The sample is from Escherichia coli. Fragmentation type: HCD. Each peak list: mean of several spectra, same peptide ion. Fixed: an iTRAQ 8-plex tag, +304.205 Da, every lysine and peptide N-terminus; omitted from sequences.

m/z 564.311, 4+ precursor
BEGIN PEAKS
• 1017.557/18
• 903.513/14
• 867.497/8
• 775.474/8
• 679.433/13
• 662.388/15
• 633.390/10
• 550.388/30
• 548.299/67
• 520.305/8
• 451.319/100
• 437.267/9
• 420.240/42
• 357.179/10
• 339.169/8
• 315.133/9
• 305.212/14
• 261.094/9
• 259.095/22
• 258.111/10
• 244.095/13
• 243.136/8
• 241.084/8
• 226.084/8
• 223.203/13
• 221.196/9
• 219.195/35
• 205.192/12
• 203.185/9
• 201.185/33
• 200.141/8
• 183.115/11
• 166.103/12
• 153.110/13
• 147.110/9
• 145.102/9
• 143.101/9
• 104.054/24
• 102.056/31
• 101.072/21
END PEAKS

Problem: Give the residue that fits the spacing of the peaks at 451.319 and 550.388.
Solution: A gap of 99.069 fits valine (V), residue mass 99.068.

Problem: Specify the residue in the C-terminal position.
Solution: Residue: lysine (K).

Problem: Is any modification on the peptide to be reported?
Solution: No, there is none to report.

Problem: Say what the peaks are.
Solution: y1 +K at 451.319, y2 +V at 550.388, y3 +E at 679.433, y5 +GM at 867.497, b1 +D at 420.240, b2 +Q at 548.299, b5 +LLE at 903.513, b6 +N at 1017.557, a2 at 520.305, a3 at 633.390, internal EN-H2O at 226.084, internal LE at 243.136, internal EN at 244.095, internal QE at 258.111, internal ME at 261.094, internal QEG at 315.133, internal LEN-H2O at 339.169, internal LEN at 357.179, imm Q at 101.072, imm E at 102.056, imm M at 104.054, tag ion at 305.212

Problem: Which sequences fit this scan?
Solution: DQLLENLQEGMEVK - 99%

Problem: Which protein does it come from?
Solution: Small ribosomal subunit protein bS1 (rpsA, P0AG67), residues 183 to 196.